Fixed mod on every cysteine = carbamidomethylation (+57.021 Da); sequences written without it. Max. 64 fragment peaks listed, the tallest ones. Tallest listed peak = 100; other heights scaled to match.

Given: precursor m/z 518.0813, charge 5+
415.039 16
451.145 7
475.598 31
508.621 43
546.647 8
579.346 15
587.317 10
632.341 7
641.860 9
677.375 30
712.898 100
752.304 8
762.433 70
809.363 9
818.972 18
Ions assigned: internal-YGDD at 451.145, y12^3+ at 475.598, y13^3+ at 508.621, y15^3+ at 579.346, y10^2+ at 641.860, y11^2+ at 677.375, y12^2+ at 712.898, b7 at 752.304, y13^2+ at 762.433, y14^2+ at 818.972
Ranked matches:
1. TSLYGDDVVIVAAHRTPLCKSKR [90%]
Modified residues: only the fixed ones | Intensity explained: 87% | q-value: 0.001 | Protein: 3-ketoacyl-CoA thiolase 2, peroxisomal (PED1, Q56WD9) | Protein positions: 45-67 | Order not shown by the fragments: T1-D7, H14-R23

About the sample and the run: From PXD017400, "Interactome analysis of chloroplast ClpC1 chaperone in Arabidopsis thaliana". Sample organism: Arabidopsis thaliana. The sample: material: rosette leaf, StrepTactin affinity eluate. Cleaved with trypsin. The peptides were measured on Q Exactive.